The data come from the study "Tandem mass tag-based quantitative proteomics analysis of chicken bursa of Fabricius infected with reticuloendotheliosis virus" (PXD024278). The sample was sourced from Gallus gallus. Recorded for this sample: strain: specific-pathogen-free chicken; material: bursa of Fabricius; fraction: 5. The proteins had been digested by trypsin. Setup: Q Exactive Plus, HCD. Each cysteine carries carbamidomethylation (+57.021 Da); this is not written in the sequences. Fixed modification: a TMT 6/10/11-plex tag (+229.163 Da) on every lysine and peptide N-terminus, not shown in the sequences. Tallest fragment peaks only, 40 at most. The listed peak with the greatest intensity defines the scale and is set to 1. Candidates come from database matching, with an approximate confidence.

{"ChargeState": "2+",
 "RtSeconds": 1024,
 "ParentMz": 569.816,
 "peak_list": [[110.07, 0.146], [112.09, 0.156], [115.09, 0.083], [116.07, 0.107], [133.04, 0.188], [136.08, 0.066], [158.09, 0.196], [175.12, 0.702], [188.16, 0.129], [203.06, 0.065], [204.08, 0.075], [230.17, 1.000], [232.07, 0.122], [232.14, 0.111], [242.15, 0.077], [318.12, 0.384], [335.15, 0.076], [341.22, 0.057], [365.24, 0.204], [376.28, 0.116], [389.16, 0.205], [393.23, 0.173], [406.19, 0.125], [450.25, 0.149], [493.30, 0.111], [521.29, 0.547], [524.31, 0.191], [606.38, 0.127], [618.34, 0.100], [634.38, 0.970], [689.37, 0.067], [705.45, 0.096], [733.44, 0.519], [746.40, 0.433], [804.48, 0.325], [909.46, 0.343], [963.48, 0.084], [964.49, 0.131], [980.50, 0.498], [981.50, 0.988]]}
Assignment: YGALVACR (99%)
Mods: only the fixed ones | Molecular formula: C47[13C]4H84N13[15N]O13S | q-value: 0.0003 | Protein match: Translation elongation factor EFTs/EF1B dimerisation domain-containing protein (A0A8V1A944) | Protein positions: 251-258 | Species: Gallus gallus | Neutral mass: 1137.617 Da | Order taken from the database: none
Annotation:
y1 175.12
y2 335.15
y3 406.19
y5 618.34
y6 689.37
y7 746.40
b1 393.23
b2 450.25
b3 521.29
b4 634.38
b5 733.44
b6 804.48
y1-NH3 158.09
y2-NH3 318.12
y3-NH3 389.16
a1 365.24
a3 493.30
a4 606.38
a5 705.45
internal-AC-CO 204.08
internal-AC 232.07
internal-GAL 242.15
internal-GALV 341.22
immonium R-NH3 112.09
immonium C(cam) 133.04
immonium Y 136.08
tag ion 230.17